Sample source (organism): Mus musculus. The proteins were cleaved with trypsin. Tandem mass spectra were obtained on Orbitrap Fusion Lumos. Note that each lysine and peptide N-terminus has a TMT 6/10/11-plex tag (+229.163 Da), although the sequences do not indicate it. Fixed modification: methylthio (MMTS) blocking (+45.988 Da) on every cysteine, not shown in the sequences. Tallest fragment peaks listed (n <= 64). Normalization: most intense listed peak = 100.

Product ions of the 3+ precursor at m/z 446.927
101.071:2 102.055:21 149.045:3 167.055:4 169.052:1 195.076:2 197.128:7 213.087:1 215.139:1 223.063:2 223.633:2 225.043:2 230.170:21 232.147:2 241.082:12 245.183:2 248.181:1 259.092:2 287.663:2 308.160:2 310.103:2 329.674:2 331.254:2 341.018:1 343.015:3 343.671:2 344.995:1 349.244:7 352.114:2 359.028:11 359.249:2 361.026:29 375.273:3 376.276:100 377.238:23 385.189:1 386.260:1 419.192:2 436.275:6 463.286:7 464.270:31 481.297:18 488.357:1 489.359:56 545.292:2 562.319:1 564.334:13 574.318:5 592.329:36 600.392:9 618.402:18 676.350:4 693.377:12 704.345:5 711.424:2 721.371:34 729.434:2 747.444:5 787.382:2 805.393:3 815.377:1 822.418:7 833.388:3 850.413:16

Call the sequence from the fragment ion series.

For the precursor at m/z 446.927 in charge state 3+, the neutral mass is 1337.759 Da.

Reading from the C-terminal end, the y series starts at water plus a proton (19.018):
y1 376.276: +357.258 = K(+229.16)
y2 489.359: +113.083 = L/I
y3 618.402: +129.043 = E
y4 747.444: +129.042 = E
Spacing between the final y ion and MH+: 591.32 = a stretch that the mass alone does not identify

For the b series, read from the N-terminus and start from a proton (1.007):
b1 377.238: +376.231 = F with the terminal +229.16
b2 464.270: +87.032 = S
b3 592.329: +128.059 = Q
b4 721.371: +129.042 = E
b5 850.413: +129.042 = E
MH+ less water exceeds the last b ion by 470.34, corresponding to tentatively K(+229.16) + L/I, order unknown

This spectrum was matched to FSQEEIK, which has a computed mass of 1337.760 Da. The masses do not tell L from I, so that choice is not read from the ladders.

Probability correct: 0.90
Other contenders: FSQEELK (0.05)
Fragment annotation under the best match:
m/z 376.276: y1
m/z 489.359: y2
m/z 245.183: y2 2+
m/z 618.402: y3
m/z 747.444: y4
m/z 377.238: b1
m/z 464.270: b2
m/z 592.329: b3
m/z 721.371: b4
m/z 850.413: b5
m/z 359.249: y1-NH3
m/z 600.392: y3-H2O
m/z 729.434: y4-H2O
m/z 574.318: b3-H2O
m/z 704.345: b4-NH3
m/z 833.388: b5-NH3
m/z 349.244: a1
m/z 436.275: a2
m/z 564.334: a3
m/z 693.377: a4
m/z 822.418: a5
m/z 241.082: int(EE-H2O)
m/z 259.092: int(EE)
m/z 101.071: imm Q
m/z 102.055: imm E
m/z 230.170: whole tag